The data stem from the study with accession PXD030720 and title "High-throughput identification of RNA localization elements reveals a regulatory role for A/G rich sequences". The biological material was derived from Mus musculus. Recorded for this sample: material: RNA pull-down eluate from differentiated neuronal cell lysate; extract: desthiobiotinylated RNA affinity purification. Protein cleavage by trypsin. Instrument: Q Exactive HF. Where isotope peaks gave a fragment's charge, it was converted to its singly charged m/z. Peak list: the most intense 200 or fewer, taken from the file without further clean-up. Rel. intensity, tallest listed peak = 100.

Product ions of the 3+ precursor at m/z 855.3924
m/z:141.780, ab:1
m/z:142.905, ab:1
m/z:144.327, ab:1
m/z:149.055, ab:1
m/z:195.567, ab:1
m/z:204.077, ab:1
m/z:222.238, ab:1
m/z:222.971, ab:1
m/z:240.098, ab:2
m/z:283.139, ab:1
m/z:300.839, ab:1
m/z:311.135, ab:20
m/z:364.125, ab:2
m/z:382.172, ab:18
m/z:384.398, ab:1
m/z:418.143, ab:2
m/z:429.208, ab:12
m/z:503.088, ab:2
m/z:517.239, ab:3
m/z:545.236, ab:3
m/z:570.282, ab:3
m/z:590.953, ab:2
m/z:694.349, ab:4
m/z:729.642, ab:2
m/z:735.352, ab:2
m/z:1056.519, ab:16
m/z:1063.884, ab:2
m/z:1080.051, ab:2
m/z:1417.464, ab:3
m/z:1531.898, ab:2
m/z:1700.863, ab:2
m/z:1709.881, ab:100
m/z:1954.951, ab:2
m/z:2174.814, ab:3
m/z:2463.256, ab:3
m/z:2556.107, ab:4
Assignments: 429.208 [y4], 694.349 [y7], 1056.519 [y10], 735.352 [y14++], 240.098 [b2], 311.135 [b3], 382.172 [b4], 545.236 [b5], 283.139 [a3], 517.239 [a5]
Candidate sequences:
- (pyro)-QQAAYYAQTSPQGMPQHPPAPQGQ (prob. 90%)
PTMs: cyclisation to pyroglutamate on the N-terminus
Chemical formula: C112H162N32O36S
Explained intensity: 36%
Bond coverage: 8 of 23
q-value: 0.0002
Protein's organism: Mus musculus
Measured neutral mass: 2563.155 Da